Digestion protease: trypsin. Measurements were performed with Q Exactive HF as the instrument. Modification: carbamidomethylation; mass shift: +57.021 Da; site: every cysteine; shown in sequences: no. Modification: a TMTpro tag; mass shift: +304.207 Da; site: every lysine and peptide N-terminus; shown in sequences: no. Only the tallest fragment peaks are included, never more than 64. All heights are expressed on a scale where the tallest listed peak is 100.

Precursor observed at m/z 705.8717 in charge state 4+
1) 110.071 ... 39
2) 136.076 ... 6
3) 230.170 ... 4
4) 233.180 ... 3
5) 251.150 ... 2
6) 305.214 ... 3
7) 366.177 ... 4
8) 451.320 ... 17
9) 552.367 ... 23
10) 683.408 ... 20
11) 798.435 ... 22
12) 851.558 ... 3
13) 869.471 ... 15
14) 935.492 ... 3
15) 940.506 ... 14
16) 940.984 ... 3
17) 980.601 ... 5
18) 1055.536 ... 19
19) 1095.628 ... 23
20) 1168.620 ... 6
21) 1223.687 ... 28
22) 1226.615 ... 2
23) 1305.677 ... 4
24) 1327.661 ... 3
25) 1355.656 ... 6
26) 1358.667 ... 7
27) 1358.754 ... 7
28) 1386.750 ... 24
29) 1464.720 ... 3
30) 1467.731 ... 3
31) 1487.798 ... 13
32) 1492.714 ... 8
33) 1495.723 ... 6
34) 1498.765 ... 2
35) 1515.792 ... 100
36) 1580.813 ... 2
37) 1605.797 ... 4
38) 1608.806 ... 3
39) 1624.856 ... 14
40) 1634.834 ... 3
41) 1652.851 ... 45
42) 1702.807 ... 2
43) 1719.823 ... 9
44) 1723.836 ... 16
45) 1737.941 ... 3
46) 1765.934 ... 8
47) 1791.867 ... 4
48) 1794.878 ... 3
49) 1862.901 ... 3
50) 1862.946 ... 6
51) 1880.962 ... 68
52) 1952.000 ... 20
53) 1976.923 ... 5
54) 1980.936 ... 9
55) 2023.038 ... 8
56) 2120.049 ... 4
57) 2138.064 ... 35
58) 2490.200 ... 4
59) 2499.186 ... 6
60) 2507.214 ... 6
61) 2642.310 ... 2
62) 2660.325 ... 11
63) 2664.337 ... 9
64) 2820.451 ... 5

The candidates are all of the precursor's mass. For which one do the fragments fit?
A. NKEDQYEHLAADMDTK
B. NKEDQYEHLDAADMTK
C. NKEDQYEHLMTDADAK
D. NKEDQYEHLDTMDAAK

B: NKEDQYEHLDAADMTK. In terms of matched b and y ions, the counts are 15 for A, 22 for B, 12 for C and 15 for D.

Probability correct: 99%
Identified fragments: imm(H) 110.071; imm(Y) 136.076; internal HL 251.150; whole tag 305.214; internal HLD 366.177; y1 451.320; y2 552.367; y3 683.408; y4 798.435; b2 851.558; y5 869.471; y6 940.506; b10++ 940.984; b3 980.601; y7 1055.536; b4 1095.628; y8 1168.620; b5 1223.687; y9 1305.677; a6 1358.754; b6 1386.750; a7 1487.798; b7-NH3 1498.765; b7 1515.792; a8 1624.856; b8-H2O 1634.834; b8 1652.851; a9 1737.941; b9 1765.934; b10-H2O 1862.946; b10 1880.962; b11 1952.000; b12 2023.038; b13-H2O 2120.049; b13 2138.064; precursor 2820.451